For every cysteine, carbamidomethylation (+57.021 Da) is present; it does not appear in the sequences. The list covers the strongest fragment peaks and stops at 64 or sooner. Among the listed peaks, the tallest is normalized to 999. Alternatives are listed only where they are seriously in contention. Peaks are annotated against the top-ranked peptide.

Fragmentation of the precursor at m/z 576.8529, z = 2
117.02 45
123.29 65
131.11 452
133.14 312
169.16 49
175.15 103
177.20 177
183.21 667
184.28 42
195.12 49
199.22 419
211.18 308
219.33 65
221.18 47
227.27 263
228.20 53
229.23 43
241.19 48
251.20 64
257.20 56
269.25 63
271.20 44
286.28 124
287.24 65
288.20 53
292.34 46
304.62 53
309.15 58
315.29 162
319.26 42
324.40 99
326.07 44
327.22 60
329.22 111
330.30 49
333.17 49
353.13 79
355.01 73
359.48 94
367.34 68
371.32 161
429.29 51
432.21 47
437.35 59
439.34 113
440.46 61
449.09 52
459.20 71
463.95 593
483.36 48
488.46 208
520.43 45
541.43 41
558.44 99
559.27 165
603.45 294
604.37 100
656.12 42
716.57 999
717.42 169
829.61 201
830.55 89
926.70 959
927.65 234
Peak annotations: 175.15 is y1 | 359.48 is y3 | 488.46 is y4 | 603.45 is y5 | 716.57 is y6 | 829.61 is y7 | 926.70 is y8 | 463.95 is y8(2+) | 520.43 is y9(2+) | 227.27 is b2 | 324.40 is b3 | 437.35 is b4 | 199.22 is a2 | 604.37 is y5 isotope | 717.42 is y6 isotope | 830.55 is y7 isotope | 927.65 is y8 isotope
Proposed peptides:
  ILPILDEALR (confidence 99%)
Modified residues: none
Formula: C53H93N13O15
Matched intensity: 51%
Cleavages seen: 8 of 9
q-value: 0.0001
Protein: NADH dehydrogenase II (DR_0950, Q9RVS2)
Residues the ladder does not order: A8-L9

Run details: Peptides were produced with trypsin as the protease. Fragmentation method: HCD. Low-resolution MS/MS; allow 0.5 m/z on fragment masses.